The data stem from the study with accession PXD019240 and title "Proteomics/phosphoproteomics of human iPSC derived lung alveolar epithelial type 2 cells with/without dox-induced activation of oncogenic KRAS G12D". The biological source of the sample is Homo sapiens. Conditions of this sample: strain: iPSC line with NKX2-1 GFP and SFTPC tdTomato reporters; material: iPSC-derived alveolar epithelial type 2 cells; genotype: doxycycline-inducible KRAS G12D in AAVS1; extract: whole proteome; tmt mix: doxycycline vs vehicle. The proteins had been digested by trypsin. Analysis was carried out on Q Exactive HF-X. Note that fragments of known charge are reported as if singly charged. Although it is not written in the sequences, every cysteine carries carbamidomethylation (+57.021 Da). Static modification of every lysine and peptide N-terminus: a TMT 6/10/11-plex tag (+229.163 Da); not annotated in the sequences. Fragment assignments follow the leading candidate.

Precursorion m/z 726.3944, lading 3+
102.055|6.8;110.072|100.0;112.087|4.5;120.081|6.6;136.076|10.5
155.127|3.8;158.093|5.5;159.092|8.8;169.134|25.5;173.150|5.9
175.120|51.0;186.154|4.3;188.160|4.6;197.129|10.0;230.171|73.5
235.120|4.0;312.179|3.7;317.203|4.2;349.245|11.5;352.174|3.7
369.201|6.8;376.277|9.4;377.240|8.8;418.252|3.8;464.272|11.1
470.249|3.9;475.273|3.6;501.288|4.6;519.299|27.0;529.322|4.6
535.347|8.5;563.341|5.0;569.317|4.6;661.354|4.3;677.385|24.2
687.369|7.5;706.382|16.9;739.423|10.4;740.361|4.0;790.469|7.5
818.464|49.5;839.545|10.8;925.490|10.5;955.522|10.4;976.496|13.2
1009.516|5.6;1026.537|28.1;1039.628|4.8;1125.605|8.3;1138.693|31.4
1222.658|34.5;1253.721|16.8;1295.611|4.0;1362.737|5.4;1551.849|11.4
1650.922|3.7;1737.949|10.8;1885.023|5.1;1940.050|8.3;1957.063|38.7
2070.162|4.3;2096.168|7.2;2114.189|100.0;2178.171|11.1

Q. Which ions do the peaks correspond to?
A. y1+ 175.120, y2+ 312.179, y3+ 369.201, y4+ 470.249, y5+ 569.317, y7+ 739.423, y9+ 925.490, y10+ 1026.537, y11+ 1125.605, y12+ 1222.658, b1+ 317.203, b2+ 418.252, b3+ 519.299, b5+ 818.464, b6+ 955.522, y1-NH3+ 158.093, y3-NH3+ 352.174, y10-NH3+ 1009.516, b3-H2O+ 501.288, b4-H2O+ 687.369, a5+ 790.469, internal PV-CO 169.134, internal PV 197.129, internal HP 235.120, imm. E 102.055, imm. H 110.072, imm. R-NH3 112.087, imm. W 159.092, cleaved tag 230.171

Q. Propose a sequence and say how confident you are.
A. STTWLHPVTGEAVVTGHR
Est. probability: 0.99

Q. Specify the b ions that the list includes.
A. b1, b2, b3, b5 and b6.